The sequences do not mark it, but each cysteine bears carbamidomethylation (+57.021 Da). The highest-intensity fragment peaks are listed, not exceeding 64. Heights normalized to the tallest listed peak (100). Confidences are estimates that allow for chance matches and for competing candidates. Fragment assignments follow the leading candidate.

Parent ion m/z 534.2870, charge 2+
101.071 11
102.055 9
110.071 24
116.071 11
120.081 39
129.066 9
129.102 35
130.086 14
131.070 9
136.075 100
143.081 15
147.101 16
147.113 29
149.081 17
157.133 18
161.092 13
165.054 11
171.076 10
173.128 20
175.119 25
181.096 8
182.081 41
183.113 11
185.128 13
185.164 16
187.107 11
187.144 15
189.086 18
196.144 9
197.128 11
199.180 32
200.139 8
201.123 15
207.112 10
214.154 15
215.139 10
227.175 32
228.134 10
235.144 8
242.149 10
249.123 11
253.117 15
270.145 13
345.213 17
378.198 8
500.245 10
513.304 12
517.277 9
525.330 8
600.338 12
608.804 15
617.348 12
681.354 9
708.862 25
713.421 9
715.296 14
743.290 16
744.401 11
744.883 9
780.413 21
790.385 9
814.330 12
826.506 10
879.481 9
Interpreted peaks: y_1 (147.113); y_5 (617.348); y_6 (780.413); y_7 (879.481); b_2 (189.086); y_1-18 (129.102); y_1-17 (130.086); b_2-18 (171.076); b_3-18 (270.145); a_2 (161.092); imm(E) (102.055); imm(Y) (136.075)
First choice: STVYLEVEK (high)
PTMs: none | Molecular formula: C48H78N10O17 | Calculated monoisotopic mass: 1066.5546 Da | Mass error: +4.5 ppm | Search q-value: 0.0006 | Neutral mass: 1066.559 Da | Specificity: one end was not made by the enzyme | Order not shown by the fragments: S1-T2, L5-E8

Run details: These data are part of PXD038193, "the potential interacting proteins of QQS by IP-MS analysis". Sample from Arabidopsis thaliana. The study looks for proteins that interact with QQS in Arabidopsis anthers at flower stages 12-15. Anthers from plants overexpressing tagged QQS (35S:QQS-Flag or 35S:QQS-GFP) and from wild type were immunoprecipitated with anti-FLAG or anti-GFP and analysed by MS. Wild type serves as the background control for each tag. Peptides were generated by digestion with trypsin. The spectra come from LTQ, and fragmentation was by HCD.